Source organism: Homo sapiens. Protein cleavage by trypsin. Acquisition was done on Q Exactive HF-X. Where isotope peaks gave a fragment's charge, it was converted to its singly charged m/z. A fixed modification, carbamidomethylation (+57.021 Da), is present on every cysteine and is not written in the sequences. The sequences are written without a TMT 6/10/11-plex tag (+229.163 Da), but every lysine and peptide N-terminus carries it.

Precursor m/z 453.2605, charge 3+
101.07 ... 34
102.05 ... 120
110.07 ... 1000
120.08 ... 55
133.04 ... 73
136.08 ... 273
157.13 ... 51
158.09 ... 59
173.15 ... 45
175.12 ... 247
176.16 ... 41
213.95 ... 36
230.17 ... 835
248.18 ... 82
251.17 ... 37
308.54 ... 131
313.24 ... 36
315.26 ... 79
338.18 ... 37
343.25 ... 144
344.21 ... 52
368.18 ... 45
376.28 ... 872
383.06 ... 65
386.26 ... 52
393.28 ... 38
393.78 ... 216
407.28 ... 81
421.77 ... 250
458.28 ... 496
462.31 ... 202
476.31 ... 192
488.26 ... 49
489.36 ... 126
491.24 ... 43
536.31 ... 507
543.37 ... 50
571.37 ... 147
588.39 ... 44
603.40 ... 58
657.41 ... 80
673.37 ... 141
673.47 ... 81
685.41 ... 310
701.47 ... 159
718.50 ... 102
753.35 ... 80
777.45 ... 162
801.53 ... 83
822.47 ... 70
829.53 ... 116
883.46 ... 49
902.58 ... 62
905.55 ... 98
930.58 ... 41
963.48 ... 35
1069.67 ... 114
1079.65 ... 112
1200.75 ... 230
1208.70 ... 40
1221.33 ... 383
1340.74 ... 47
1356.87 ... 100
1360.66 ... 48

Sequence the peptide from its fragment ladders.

Neutral precursor mass: 1356.760 Da, from m/z 453.2605 at charge 3+.

y ions, from the C-terminus, starting at water plus a proton (19.018):
y1 376.28: +357.26 = K(+229.16)
y2 536.31: +160.03 = C(+57.02)
y3 673.37: +137.06 = H
End of the y ladder to MH+: 684.40 = residues not identified by this step

Reading from the N-terminal end, the b series starts at a proton (1.007):
b1 343.25: +342.24 = L/I with the terminal +229.16
b2 458.28: +115.03 = D
b3 571.37: +113.09 = L/I
b4 685.41: +114.04 = N
b5 822.47: +137.06 = H
Subtract the last b ion from the whole peptide (MH+, less water): 517.29 = a gap that fits C(+57.02) + K(+229.16) (order open)

IDLNHCK, calculated mass 1356.759 Da, is the peptide that was matched. The steps do not tell L from I, so the letters chosen there are not shown by the ladders.

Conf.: 99%
Peak annotations: 376.28 (y(1)), 536.31 (y(2)), 673.37 (y(3)), 343.25 (b(1)), 458.28 (b(2)), 571.37 (b(3)), 685.41 (b(4)), 822.47 (b(5)), 883.46 (y(5)-17), 315.26 (a(1)), 543.37 (a(3)), 657.41 (a(4)), 110.07 (imm. H), 133.04 (imm. C(cam)), 230.17 (whole tag)